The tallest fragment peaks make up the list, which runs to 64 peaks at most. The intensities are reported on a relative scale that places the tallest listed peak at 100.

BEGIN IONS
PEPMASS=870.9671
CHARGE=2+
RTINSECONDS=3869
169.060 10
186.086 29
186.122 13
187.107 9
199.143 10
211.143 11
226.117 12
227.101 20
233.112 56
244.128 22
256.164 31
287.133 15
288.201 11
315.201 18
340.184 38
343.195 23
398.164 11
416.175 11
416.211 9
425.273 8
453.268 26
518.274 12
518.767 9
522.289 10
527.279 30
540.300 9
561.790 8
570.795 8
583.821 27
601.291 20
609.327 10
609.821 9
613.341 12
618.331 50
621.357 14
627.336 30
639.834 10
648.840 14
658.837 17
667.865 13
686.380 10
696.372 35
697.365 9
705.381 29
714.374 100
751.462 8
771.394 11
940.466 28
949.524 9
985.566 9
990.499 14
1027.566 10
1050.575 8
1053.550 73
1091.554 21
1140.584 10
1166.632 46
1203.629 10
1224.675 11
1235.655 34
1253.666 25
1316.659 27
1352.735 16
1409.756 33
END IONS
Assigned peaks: y2 233.112, y10 1027.566, b2 186.086, b3 287.133, b4 416.175, b6 601.291, b7 714.374, b9 940.466, b10 1053.550, b10^2+ 527.279, b11 1166.632, b11^2+ 583.821, b12 1253.666, b12^2+ 627.336, b13 1352.735, b14 1409.756, b14^2+ 705.381, b2-17 169.060, b4-18 398.164, b10-18^2+ 518.274, b10-17^2+ 518.767, b12-18 1235.655, b12-18^2+ 618.331, b13-18^2+ 667.865, a7 686.380, int GK 186.122, int SV 187.107, int VV 199.143, int IP 211.143, int SVG-18 226.117, int PE 227.101, int SVG 244.128, int VGV 256.164, int IPE 340.184, int SVGV 343.195, int TEGK 416.211, int IPEL 453.268, int PELLS 540.300
Candidate: GQTEGKIPELLSVGVVD (prob. 99%)
Modified residues: none | Elemental formula: C76H129N19O27 | Mass error: -6.2 ppm | Bond coverage: 12 of 16 | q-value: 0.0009 | Species: Mus musculus | Precursor neutral mass: 1739.920 Da | Termini: one end was not made by the enzyme | Order taken from the database: G1-Q2, G5-K6, P8-E9, V16-D17

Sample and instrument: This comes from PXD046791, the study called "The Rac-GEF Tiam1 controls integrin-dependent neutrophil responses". In terms of species, the sample is from Mus musculus. The enzyme used for digestion was trypsin. Instrument and fragmentation method: Orbitrap Fusion Lumos, HCD.